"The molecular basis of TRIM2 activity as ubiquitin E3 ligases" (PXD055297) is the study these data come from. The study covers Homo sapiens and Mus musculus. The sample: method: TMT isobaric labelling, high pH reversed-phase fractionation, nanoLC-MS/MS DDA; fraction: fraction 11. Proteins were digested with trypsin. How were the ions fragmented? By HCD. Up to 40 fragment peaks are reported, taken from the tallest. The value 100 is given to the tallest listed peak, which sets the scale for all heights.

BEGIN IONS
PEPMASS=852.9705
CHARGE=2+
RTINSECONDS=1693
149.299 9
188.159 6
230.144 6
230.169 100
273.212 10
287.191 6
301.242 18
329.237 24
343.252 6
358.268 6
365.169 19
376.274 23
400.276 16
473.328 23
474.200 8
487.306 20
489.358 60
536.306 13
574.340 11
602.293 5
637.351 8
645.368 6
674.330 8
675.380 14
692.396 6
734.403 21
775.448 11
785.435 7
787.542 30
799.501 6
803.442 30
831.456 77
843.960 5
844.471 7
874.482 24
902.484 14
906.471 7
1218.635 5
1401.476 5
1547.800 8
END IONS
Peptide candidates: {"(tmt)-VASSTQAPPTC(cam)K(tmt)": "99%"}
Elemental formula: C67[13C]8H127N17[15N]2O23S | Calculated mass: 1703.9282 Da | Share of listed intensity explained: 64% | From protein: RING finger protein 214 (Rnf214, Q8BFU3) | Protein positions: 610-621 | Observed mass: 1703.926 Da | Order taken from the database: none
Identified fragments: 230.169 = intact tag, 301.242 = a1, 329.237 = b1, 376.274 = y1, 400.276 = b2, 487.306 = b3, 536.306 = y2, 574.340 = b4, 637.351 = y3, 675.380 = b5, 734.403 = y4, 775.448 = a6, 785.435 = b6-H2O, 803.442 = b6, 831.456 = y5, 843.960 = precursor-H2O^2, 874.482 = b7, 902.484 = y6, 1218.635 = y9